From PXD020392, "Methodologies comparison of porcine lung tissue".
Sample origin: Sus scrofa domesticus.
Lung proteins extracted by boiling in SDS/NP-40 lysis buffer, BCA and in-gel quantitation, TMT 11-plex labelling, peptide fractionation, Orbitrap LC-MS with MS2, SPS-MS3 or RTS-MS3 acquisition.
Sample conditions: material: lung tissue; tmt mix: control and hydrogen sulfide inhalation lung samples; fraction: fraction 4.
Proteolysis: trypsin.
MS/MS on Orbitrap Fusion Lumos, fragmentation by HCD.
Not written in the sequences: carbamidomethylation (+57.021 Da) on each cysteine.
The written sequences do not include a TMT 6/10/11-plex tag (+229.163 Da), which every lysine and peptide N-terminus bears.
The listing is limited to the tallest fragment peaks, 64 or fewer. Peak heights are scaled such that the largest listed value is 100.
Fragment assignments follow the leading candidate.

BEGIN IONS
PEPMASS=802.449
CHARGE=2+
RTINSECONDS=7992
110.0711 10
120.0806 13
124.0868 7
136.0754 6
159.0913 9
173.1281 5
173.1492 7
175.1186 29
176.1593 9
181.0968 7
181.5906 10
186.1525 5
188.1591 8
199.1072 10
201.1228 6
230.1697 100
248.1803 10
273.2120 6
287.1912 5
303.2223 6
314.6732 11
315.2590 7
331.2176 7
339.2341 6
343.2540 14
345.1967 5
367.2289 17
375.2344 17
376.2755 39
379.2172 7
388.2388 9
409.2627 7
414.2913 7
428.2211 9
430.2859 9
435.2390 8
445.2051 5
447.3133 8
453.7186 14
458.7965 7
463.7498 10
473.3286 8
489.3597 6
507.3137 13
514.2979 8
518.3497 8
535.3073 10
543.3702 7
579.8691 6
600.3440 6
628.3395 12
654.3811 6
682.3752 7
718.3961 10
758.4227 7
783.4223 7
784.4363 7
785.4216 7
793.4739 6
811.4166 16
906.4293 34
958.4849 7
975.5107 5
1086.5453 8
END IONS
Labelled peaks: 120.08 (imm F), 230.17 (whole tag), 303.22 (a1), 331.22 (b1), 376.28 (y1), 388.24 (b2), 430.29 (y2-NH3), 447.31 (y2), 507.31 (a3), 518.35 (y3), 535.31 (b3), 628.34 (y9-H2O^2+), 654.38 (a4), 682.38 (b4), 783.42 (a5), 793.47 (y5), 811.42 (b5), 958.48 (b6), 1086.55 (b7)
Assignment: TGFFEFQAAK
ID confidence: 0.99
Chemical formula: C71[13C]8H116N14[15N]2O19
Intensity explained: 41%
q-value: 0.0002
Measured neutral mass: 1602.883 Da
Order not shown by the fragments: none